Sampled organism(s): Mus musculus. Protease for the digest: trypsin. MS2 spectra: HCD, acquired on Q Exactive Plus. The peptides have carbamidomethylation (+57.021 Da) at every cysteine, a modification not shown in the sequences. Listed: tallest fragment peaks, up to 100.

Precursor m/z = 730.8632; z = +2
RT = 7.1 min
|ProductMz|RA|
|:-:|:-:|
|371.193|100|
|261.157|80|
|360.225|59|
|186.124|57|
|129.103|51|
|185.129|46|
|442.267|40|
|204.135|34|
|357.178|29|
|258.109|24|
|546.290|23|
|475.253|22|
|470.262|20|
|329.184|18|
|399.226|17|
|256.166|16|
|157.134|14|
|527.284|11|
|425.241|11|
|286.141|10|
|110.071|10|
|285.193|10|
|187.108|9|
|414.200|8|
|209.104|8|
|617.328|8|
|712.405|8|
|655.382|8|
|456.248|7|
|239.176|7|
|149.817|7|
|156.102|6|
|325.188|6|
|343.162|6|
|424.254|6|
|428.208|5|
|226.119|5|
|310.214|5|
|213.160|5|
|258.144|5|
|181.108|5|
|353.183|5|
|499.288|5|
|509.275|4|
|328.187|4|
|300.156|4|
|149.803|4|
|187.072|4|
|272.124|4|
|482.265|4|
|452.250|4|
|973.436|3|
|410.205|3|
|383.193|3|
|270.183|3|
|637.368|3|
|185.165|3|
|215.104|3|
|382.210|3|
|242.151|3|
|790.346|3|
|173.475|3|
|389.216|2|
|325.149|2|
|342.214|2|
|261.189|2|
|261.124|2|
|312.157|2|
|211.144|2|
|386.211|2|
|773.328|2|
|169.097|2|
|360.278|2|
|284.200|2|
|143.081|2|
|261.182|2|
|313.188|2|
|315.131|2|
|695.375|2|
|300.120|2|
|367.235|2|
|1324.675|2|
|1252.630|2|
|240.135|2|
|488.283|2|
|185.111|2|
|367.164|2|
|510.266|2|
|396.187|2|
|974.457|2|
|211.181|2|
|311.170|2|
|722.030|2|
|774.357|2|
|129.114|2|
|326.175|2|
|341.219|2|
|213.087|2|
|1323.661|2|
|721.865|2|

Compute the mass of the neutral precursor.
Applying (m/z − 1.00728) × 2 yields 1459.712 Da.

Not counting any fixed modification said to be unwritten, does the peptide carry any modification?
Yes, the peptide has lactylation on K8.

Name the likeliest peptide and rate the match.
1. HAGTYDQK(lac)VQGGK (prob. 0.90)

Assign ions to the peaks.
y3 = 261.157 | y2-18 = 186.124 | y1-18 = 129.103 | y2 = 204.135 | imm(H) = 110.071 | y2-17 = 187.108 | b2 = 209.104 | a2 = 181.108 | b8 = 973.436 | y4 = 389.216 | b7 = 773.328 | y12 isotope = 1324.675 | y11 = 1252.630 | y5 = 488.283 | y12 = 1323.661 | prec-18^2+ = 721.865

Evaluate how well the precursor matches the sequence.
Taking 730.8601 as the calculated m/z, the error equals +4.3 ppm.